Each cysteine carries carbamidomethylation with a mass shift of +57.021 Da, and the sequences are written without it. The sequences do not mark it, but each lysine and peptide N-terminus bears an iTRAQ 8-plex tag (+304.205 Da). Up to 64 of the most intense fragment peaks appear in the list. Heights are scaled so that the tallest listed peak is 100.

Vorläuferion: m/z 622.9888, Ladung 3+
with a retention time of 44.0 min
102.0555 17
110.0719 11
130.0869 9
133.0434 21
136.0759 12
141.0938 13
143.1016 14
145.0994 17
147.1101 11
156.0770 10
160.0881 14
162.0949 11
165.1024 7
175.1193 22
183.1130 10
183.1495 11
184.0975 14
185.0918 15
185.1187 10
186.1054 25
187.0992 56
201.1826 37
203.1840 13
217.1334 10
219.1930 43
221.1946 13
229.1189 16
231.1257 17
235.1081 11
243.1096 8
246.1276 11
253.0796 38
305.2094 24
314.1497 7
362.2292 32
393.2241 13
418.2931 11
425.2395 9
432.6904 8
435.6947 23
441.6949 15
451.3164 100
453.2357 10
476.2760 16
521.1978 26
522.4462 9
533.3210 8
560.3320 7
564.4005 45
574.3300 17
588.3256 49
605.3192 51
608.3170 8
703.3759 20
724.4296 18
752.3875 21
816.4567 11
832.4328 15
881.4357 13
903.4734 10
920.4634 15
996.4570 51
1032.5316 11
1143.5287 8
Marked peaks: 451.3164 (y1+), 564.4005 (y2+), 724.4296 (y3+), 362.2292 (b1+), 476.2760 (b2+), 605.3192 (b3+), 752.3875 (b4+), 881.4357 (b5+), 996.4570 (b6+), 1143.5287 (b7+), 102.0555 (immonium E), 133.0434 (immonium C(cam)), 305.2094 (intact tag)
ID: GNEFEDFCLK
Confidence in the match: secure, 99%
Modifications: only the fixed ones
Elemental formula: C69[13C]14H127N19[15N]2O25S
Calculated mass: 1865.9443 Da
Precursor mass error: +0.1 ppm
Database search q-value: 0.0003
Protein match: RNA helicase (C7M84_016538, A0A423SMP0)
Organism: Penaeus vannamei
Order taken from the database: none

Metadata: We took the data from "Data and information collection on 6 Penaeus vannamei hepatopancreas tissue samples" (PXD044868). The specimen is from Penaeus vannamei. The sample: material: hepatopancreas; treatment: white spot syndrome virus infection; time: 12 h post infection. Proteins were subjected to digestion with trypsin. Acquired on Q Exactive HF.